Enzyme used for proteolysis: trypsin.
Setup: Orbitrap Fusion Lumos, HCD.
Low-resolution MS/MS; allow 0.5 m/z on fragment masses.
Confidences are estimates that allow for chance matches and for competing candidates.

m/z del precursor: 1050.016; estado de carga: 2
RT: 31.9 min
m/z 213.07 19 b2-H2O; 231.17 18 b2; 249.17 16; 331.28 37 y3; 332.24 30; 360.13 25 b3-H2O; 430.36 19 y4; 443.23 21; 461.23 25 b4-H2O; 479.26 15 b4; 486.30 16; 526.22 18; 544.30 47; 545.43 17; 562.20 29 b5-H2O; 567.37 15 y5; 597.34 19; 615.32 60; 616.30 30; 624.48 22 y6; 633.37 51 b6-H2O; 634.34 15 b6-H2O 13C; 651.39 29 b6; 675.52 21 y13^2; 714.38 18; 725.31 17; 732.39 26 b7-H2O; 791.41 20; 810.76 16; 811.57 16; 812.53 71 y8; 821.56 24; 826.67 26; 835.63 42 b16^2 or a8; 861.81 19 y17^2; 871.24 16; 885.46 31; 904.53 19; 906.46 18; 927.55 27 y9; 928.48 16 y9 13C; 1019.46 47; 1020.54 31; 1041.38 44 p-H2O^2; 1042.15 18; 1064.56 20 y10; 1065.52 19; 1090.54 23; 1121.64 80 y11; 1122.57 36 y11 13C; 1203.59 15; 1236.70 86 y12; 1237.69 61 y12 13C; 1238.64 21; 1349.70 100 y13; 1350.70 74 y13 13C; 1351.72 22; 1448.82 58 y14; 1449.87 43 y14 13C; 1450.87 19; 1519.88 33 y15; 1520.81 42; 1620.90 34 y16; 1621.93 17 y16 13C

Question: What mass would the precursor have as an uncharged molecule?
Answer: 2098.017 Da, the result of (m/z minus 1.00728) times 2.

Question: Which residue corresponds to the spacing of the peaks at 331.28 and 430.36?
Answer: That is a gap of 99.08, so it matches valine (V) (residue mass 99.07).

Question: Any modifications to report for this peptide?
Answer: Negative.

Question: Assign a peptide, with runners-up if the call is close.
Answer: ETFTTAVIDGHDGMGHVIAK (near certain)

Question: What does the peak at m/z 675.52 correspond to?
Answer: m/z 675.52 is labelled y13^2, which refers to the last 13 residues (IDGHDGMGHVIAK), charge 2+.

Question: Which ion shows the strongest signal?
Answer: The peak at m/z 1349.70 is assigned to y13, which represents the last 13 residues (IDGHDGMGHVIAK), charge 1+.

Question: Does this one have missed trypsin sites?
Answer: Missed cleavages: none.